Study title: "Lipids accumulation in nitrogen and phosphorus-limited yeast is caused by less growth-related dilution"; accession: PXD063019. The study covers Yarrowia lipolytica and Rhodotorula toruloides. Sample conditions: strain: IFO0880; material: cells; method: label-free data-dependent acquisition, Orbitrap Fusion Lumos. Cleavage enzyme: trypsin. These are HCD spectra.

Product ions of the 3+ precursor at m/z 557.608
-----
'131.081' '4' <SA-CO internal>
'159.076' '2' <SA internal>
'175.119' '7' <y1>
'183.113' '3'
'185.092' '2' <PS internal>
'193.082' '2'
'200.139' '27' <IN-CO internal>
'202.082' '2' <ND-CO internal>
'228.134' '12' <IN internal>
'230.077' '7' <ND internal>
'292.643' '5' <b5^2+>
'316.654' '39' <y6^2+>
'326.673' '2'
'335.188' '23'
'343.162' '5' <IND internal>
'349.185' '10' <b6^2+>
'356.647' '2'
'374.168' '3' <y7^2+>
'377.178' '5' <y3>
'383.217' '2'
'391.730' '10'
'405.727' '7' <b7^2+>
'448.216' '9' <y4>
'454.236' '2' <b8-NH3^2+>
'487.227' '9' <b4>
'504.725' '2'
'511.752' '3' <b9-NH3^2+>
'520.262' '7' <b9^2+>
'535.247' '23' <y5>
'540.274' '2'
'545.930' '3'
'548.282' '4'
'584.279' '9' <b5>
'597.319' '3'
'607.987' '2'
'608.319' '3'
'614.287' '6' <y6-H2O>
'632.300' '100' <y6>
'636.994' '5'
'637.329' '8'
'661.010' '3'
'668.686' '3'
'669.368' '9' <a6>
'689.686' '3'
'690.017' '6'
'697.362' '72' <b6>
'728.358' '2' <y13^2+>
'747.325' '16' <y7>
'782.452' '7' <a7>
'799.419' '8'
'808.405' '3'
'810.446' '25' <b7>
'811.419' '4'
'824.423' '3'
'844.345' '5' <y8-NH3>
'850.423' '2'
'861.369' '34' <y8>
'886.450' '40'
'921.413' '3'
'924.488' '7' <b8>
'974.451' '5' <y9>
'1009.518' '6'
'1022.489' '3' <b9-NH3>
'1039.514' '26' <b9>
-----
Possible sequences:
1) SQRDPLINDPSASDR, 99%
PTMs: none
Calculated mass: 1669.8020 Da
Intensity explained: 76%
Bond coverage: 11 of 14
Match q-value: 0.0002
Observed mass: 1669.802 Da
Order not fixed by the main ion series: S1-Q2, R3-D4, S13-D14